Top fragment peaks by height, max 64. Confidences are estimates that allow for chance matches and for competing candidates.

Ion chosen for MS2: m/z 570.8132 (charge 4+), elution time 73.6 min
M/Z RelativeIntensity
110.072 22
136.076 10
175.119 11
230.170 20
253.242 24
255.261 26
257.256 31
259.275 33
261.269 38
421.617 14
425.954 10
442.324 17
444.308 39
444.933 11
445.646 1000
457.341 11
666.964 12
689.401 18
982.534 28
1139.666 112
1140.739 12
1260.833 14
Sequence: (tmt)-VLHPGK(tmt)LC(cam)VC(cam)VHC(cam)SR - about even, 60%
Precursor neutral mass: 2279.224 Da
Ion assignments:
- imm H, 110.07
- y1, 175.12
- cleaved tag, 230.17
- b2, 442.32

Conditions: The sample under study is from Mytilus galloprovincialis. The sample: run type: fraction series; material: gills; mixed conditions: control, solvent control (acetone) and TDCPP 10 µg/L at 7 and 28 days; extract: high pH reversed-phase peptide fraction; fraction: fraction 8. Digested with trypsin. Measurements were performed with LTQ Orbitrap Elite as the instrument.